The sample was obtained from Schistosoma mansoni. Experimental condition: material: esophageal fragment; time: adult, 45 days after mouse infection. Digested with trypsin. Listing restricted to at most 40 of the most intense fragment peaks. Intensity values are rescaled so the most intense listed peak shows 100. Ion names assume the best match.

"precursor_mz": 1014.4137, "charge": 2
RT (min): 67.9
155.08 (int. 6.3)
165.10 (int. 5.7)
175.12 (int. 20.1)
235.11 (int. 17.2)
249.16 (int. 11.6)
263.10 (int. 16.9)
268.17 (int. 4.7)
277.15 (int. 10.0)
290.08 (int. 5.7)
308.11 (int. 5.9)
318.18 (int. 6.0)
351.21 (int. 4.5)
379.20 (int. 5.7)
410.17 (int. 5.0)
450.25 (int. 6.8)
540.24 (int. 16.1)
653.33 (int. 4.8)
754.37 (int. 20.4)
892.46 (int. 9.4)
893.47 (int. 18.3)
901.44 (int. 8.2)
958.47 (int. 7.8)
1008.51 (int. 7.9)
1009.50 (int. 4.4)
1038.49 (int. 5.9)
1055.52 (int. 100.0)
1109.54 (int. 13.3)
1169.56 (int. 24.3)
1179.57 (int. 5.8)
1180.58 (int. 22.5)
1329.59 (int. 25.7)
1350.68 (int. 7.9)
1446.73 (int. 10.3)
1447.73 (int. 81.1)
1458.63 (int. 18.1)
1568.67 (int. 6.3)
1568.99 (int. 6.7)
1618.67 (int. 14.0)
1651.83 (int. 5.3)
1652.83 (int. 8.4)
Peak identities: y1+ +R 175.12; y4+ +SYD 540.24; y5+ +L 653.33; y6+ +T 754.37; y7+ +F 901.44; y8+ +G 958.47; y9+ +P 1055.52; y10+ +N 1169.56; y11+ +C[+57.0215] 1329.59; y12+ +E 1458.63; y13+ +C[+57.0215] 1618.67; b2+ +DF 263.10; b3+ +F 410.17; y9-NH3+ 1038.49; a2+ 235.11; int PG 155.08; int C[+57.0215]E 290.08; int FC[+57.0215] 308.11
Likeliest peptide: DFFC[+57.0215]EC[+57.0215]NPGFTLSYDR [firm, 99%]
Modified residues: carbamidomethylation on C4 and carbamidomethylation on C6
Precursor error: -3.0 ppm
Intensity explained: 55%
Bonds covered: 12 of 15
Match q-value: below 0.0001
Observed mass: 2026.813 Da
Apparently also in the isolation window: LYVGFPGLATDNQTVFQR (2+, m/z 1013.53): b2+ 277.15; y3+ 450.25; y7+ 892.46; y10+ 1179.57; y13+ 1446.73